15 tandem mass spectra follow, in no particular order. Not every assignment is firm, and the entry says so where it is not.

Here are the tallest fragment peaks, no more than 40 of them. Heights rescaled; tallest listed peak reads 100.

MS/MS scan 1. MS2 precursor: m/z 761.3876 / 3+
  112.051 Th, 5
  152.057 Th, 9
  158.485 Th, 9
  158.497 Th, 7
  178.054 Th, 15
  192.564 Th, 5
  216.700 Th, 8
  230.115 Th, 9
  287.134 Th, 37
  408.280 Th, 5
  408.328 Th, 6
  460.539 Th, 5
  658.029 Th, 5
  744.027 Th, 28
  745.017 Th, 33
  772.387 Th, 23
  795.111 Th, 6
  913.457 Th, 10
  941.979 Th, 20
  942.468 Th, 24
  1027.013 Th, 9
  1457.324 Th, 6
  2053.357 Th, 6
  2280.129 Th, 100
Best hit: TQGLGPANPIASNSTAEGKAQNR (prob. 0.60)
Peak assignments: 230.115 b2+; 287.134 b3+; 772.387 y15++; 913.457 y18++; 941.979 y19++; 1027.013 y21++

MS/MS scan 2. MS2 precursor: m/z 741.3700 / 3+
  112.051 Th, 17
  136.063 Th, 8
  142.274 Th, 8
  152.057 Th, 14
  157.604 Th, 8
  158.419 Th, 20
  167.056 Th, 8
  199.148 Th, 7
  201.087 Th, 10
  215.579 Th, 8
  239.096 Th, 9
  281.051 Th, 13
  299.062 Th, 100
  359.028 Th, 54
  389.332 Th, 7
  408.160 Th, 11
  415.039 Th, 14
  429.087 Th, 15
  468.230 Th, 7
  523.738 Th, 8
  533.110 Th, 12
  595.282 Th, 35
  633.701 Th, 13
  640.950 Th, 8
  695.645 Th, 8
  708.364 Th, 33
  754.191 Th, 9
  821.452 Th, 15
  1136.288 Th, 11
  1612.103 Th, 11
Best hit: AELEEKQSEQQTLLYEQR (prob. 0.60)
Peak assignments: 201.087 b2+; 595.282 y4+; 708.364 y5+; 821.452 y6+

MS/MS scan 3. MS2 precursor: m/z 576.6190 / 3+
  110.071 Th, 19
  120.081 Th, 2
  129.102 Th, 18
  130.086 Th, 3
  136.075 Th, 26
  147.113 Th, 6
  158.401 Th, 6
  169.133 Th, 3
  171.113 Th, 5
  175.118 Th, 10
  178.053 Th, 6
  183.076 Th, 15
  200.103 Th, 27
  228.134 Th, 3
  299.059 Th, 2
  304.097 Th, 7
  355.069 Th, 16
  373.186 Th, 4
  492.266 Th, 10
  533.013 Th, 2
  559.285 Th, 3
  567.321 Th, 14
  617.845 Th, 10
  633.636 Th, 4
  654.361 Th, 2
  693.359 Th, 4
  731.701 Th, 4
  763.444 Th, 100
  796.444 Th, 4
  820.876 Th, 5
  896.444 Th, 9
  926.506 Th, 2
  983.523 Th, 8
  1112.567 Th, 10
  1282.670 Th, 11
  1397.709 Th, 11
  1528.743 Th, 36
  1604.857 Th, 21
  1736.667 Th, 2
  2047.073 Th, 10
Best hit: AQMDGLEGYPVYTRK (prob. 0.99)
Precursor mass error: +0.2 ppm; Bond coverage: 9 of 14; Order not shown by the fragments: A1-Q2, G5-L6, P10-V11, Y12-R14
Peak assignments: 129.102 y1-H2O+; 130.086 y1-NH3+; 136.075 immonium Y; 147.113 y1+; 171.113 internal GL; 183.076 b2-NH3+; 200.103 b2+; 304.097 internal MDG; 492.266 y8++; 567.321 y4+; 763.444 y6+; 926.506 y7+; 983.523 y8+; 1112.567 y9+; 1282.670 y11+; 1397.709 y12+; 1528.743 y13+

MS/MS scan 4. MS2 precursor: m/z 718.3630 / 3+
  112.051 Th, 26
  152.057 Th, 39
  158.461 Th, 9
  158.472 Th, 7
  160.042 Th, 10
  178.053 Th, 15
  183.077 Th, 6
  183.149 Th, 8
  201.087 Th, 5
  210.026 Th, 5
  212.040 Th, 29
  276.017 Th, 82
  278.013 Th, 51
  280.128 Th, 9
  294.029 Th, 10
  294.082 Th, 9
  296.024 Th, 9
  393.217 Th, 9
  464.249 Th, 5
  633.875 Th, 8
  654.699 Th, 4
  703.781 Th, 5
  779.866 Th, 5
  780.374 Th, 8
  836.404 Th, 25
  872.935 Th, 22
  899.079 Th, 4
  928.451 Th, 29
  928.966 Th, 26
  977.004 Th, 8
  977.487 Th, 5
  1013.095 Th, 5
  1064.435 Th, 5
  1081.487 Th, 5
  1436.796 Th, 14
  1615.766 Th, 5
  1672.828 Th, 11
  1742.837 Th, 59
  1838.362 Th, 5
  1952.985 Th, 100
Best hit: EAPLAIELDHDKVMNMQAK (prob. 0.60)
Peak assignments: 183.077 b2-H2O+; 201.087 b2+; 280.128 b3-H2O+; 393.217 b4-H2O+; 464.249 b5-H2O+; 779.866 y13++; 780.374 y13++ 13C; 836.404 y14++; 928.451 y16++; 977.004 y17++; 1742.837 y15+; 1952.985 y17+

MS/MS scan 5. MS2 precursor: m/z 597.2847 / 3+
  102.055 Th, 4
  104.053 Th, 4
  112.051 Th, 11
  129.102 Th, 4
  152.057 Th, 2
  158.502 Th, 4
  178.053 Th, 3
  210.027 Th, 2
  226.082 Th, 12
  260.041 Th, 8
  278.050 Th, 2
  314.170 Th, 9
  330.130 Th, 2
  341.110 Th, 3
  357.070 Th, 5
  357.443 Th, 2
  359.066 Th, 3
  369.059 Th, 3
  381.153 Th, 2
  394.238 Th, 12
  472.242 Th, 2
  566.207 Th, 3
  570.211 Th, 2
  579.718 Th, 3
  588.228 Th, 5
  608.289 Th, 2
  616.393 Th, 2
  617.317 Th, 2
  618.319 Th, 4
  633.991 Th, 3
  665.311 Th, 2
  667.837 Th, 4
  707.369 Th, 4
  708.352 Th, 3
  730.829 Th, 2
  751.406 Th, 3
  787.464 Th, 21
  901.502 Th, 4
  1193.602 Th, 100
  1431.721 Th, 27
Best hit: ENDPTNSMNPGIGKTSK (prob. 0.90)
Precursor mass error: +0.6 ppm; Bond coverage: 5 of 16; Order not shown by the fragments: E1-D3, N6-M8, P10-K17
Peak assignments: 102.055 a1+; 104.053 immonium M; 129.102 y1-H2O+; 226.082 b2-H2O+; 341.110 b3-H2O+; 394.238 y8++; 617.317 y12++; 667.837 y13++; 707.369 y14-H2O++; 787.464 y8+; 901.502 y9+; 1431.721 y14+

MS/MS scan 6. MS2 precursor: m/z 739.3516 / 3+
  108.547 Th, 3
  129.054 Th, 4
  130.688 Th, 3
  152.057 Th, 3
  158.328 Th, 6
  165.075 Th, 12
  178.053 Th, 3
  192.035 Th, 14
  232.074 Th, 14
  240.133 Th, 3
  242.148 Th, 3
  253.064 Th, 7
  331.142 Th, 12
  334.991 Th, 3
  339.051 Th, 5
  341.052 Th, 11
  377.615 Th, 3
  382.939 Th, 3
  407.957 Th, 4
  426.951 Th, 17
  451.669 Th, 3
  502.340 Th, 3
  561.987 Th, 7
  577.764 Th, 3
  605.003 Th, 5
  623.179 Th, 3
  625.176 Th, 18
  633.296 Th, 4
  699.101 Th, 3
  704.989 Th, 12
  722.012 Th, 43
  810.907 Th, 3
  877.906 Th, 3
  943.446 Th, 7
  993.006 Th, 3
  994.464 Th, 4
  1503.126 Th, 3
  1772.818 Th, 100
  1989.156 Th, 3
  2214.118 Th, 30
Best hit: AC[Carbamidomethyl]VIPEGMVIGENAEEDARR (prob. 0.60)
Peak assignments: 232.074 b2+; 331.142 b3+; 877.906 y16-H2O++; 943.446 y17++; 1772.818 y16+

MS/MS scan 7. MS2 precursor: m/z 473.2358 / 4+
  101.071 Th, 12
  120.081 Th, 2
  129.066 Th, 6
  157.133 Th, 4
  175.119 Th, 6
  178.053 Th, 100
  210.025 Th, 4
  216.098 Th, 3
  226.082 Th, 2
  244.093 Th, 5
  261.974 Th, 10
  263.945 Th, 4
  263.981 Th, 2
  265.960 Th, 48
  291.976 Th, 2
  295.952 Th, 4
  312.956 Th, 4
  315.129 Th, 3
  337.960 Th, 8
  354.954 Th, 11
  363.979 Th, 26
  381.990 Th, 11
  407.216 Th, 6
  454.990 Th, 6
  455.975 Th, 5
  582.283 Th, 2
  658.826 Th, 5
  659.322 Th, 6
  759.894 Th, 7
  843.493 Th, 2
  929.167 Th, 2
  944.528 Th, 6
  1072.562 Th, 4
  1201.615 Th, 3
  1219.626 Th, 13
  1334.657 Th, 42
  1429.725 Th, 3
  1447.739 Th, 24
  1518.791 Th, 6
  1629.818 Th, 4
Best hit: GANEAIDFNDELRNRR (prob. 0.99)
Precursor mass error: +0.1 ppm; Bond coverage: 8 of 15; Order not shown by the fragments: G1-A2, N3-E4, N9-D10, E11-R15
Peak assignments: 101.071 a2+; 120.081 immonium F; 129.066 b2+; 175.119 y1+; 226.082 b3-NH3+; 315.129 internal ANE; 407.216 y9+++; 658.826 y10-H2O++; 659.322 y10-NH3++; 759.894 y12++; 843.493 y6+; 1072.562 y8+; 1201.615 y9-H2O+; 1219.626 y9+; 1334.657 y10+; 1429.725 y11-H2O+; 1447.739 y11+; 1518.791 y12+; 1629.818 y13-H2O+

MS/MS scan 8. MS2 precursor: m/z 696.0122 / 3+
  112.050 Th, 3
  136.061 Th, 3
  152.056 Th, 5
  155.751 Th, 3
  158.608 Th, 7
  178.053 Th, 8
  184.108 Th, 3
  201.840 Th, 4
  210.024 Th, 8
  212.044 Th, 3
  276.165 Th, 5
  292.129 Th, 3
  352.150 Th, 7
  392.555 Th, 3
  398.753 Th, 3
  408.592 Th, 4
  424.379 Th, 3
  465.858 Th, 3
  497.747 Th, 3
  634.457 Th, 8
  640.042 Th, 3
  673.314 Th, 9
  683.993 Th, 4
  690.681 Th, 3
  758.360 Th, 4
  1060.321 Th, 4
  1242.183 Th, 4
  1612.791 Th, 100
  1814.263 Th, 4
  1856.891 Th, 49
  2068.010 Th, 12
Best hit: QTPFPGIVPDESDRAAETR (prob. 0.90)
Precursor mass error: +1.0 ppm; Bond coverage: 5 of 18; Order not shown by the fragments: Q1-T2, P3-F4, G6-I7, V8-E17, T18-R19
Peak assignments: 276.165 y2+; 673.314 y12++; 758.360 y14++; 1612.791 y15+; 1856.891 y17+

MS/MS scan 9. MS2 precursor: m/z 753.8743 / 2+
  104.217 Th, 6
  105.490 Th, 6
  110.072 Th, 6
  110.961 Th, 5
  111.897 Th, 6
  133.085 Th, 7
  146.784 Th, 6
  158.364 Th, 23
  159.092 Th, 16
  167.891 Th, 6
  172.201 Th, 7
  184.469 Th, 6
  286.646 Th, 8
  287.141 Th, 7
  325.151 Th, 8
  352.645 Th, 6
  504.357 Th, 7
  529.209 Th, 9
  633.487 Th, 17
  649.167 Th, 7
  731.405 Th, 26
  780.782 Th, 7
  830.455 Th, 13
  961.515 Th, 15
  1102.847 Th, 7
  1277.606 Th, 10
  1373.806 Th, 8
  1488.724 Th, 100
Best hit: QTGMQMVQSVLER (prob. 0.90)
Precursor mass error: +0.7 ppm; Bond coverage: 3 of 12; Order not shown by the fragments: Q1-G3, M4-Q5, M6-V7, Q8-R13
Peak assignments: 287.141 b3+; 529.209 b5-NH3+; 731.405 y6+; 961.515 y8+

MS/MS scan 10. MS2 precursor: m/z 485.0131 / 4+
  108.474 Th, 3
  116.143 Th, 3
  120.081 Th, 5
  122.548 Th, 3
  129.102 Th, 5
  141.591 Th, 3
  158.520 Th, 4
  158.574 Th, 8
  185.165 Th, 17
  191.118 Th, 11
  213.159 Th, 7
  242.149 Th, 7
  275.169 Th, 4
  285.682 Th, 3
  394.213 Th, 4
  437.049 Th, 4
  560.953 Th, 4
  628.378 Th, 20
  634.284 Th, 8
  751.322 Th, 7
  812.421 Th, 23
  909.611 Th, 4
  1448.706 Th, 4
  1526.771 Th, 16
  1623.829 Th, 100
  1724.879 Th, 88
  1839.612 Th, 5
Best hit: LVTPGIRPQGSEAGDQRR (prob. 0.60)
Peak assignments: 185.165 a2+; 213.159 b2+; 812.421 y15++; 1526.771 y14+; 1623.829 y15+; 1724.879 y16+

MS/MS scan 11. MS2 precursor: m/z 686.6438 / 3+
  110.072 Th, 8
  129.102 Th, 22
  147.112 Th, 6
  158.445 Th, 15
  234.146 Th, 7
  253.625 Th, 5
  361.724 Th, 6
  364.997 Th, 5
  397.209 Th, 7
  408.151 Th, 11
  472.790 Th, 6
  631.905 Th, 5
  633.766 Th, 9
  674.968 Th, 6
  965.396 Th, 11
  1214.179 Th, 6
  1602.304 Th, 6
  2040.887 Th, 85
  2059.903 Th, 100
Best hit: KGNTSLYDHNNNTSDYSK (prob. 0.60)
Peak assignments: 110.072 immonium H; 129.102 y1-H2O+; 147.112 y1+; 234.146 y2+; 397.209 y3+; 965.396 y17++

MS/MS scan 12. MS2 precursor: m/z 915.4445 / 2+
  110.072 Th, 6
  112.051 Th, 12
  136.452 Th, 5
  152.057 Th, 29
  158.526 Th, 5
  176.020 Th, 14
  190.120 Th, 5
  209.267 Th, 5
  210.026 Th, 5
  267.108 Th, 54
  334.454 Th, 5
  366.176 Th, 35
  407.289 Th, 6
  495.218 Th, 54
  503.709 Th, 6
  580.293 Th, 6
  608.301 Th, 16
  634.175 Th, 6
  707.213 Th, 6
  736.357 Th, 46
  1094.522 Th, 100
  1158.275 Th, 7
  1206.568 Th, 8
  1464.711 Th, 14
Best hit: [Acetyl]-SHVELQPGFDFQQAGK (prob. 0.90)
Precursor mass error: +0.0 ppm; Bond coverage: 5 of 15; Order not shown by the fragments: S1-H2, P7-K16
Peak assignments: 110.072 immonium H; 267.108 b2+; 366.176 b3+; 495.218 b4+; 608.301 b5+; 736.357 b6+; 1094.522 y10+; 1464.711 y13+

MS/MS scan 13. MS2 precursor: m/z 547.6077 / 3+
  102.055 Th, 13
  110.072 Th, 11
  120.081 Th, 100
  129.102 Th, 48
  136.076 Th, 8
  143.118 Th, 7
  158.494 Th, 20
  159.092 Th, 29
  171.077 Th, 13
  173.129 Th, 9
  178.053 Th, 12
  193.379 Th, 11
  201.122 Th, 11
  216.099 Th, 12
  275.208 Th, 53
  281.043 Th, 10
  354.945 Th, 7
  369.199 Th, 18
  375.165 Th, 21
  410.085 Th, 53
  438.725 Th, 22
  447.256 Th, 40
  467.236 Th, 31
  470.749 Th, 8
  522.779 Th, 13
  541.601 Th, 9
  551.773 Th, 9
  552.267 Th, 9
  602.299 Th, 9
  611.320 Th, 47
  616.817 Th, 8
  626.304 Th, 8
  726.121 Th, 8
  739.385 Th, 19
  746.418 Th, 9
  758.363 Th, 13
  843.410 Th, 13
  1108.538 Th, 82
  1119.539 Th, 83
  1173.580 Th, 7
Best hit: QSGFLSQM[Oxidation]WIGDKK (prob. 0.90)
Precursor mass error: -0.9 ppm; Bond coverage: 6 of 13; Order not shown by the fragments: Q1-S2, G3-F4, S6-M8, W9-I10, G11-D12
Peak assignments: 120.081 immonium F; 129.102 y1-H2O+; 159.092 immonium W; 173.129 internal LS-CO; 201.122 internal LS; 216.099 b2+; 275.208 y2+; 447.256 y4+; 541.601 precursor-H2O+++; 602.299 b6-H2O+; 611.320 y10++; 746.418 y6+; 1108.538 y9+

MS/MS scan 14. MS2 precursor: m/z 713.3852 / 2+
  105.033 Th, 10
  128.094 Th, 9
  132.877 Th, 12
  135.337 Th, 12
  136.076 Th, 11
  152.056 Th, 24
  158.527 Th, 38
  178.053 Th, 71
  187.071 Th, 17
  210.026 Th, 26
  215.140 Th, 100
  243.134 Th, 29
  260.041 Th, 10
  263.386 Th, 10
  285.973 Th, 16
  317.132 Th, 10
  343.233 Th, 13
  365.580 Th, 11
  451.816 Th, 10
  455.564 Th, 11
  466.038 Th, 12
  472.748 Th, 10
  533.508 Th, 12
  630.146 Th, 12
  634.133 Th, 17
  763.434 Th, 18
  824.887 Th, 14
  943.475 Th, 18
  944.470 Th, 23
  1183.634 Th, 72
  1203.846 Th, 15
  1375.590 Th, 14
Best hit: LESGYLYLGSPVK (prob. 0.90)
Precursor mass error: +0.5 ppm; Bond coverage: 3 of 12; Order not shown by the fragments: L1-E2, S3-L6, Y7-S10, P11-K13
Peak assignments: 136.076 immonium Y; 215.140 a2+; 243.134 b2+; 343.233 y3+; 763.434 y7+; 1183.634 y11+

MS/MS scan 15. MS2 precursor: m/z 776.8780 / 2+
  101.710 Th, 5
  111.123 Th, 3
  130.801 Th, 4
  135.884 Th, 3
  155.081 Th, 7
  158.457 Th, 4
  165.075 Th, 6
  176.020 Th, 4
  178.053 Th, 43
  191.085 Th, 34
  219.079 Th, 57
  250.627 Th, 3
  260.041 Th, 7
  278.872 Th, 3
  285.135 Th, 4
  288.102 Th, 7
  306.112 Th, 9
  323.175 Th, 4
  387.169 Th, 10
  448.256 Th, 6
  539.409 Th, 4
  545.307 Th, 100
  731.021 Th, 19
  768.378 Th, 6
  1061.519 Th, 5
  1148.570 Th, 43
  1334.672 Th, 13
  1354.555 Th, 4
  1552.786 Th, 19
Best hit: M[Oxidation]ASVSSGMQLPPGFK (prob. 0.90)
Precursor mass error: -0.7 ppm; Bond coverage: 5 of 14; Order not shown by the fragments: M1-A2, S5-L10, P12-K15
Peak assignments: 155.081 b2-CH4SO+; 191.085 a2+; 219.079 b2+; 288.102 b3-H2O+; 306.112 b3+; 387.169 b4-H2O+; 448.256 y4+; 545.307 y5+; 1148.570 y11+; 1334.672 y13+

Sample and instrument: Taxonomy: Escherichia coli. Minicells purified and lysed; anti-GFP pull-down of MS2-GFP-bound mRNA-protein complexes; on-bead trypsin digestion, C18 stage tips; nano-UPLC (Easy-nLC1000) 240-min gradient on Q Exactive Plus, HCD; MaxQuant/Perseus analysis. Proteins were cut into peptides with trypsin. The instrument used was Q Exactive Plus. Processing: isotope clusters collapsed and converted to charge 1; other peaks left as measured.